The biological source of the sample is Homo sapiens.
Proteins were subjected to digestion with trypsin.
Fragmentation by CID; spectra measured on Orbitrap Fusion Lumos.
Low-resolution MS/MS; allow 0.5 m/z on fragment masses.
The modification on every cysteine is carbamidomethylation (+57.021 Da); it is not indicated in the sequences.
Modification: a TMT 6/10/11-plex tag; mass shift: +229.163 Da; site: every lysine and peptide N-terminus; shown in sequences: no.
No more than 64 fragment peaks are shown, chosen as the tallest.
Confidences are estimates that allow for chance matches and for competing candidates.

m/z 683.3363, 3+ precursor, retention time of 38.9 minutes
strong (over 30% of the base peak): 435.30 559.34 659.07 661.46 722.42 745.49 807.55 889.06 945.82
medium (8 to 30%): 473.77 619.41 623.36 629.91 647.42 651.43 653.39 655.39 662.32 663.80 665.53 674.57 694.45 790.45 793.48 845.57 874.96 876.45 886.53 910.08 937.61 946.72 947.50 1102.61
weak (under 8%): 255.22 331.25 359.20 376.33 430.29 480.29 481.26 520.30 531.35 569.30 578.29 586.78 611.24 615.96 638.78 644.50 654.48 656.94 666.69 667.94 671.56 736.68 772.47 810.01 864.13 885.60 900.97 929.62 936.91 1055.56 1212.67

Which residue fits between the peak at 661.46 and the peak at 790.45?
For a gap of 128.99, the match is glutamate (E), with residue mass 129.04.

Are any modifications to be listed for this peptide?
No modifications to list.

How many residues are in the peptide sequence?
Its length is 15 residues.

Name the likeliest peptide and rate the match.
EAEYPGPEREPEYPR
Chance of being right: 99%

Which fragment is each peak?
{"b12++": 807.55, "y12++": 745.49, "b3": 559.34, "y5": 661.46, "b13++": 889.06, "b4": 722.42, "y3": 435.30, "b9++": 629.91, "y5 isotope": 662.32, "y14++": 845.57, "y7++": 473.77, "b10++ or a4": 694.45, "y11++": 663.80, "b6": 876.45, "y6": 790.45, "b14++": 937.61, "b8": 1102.61, "a3": 531.35, "b1": 359.20, "y6-H2O": 772.47, "b2": 430.29, "y9++": 586.78, "y2-NH3": 255.22, "y13++": 810.01, "y10-NH3": 1212.67}

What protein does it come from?
Ubinuclein-2 (UBN2, Q6ZU65), residues 19 to 33.

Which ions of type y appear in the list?
y3, y5, y6, y7, y9, y11, y12, y13 and y14.

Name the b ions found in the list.
b1, b2, b3, b4, b6, b8, b9, b12, b13 and b14.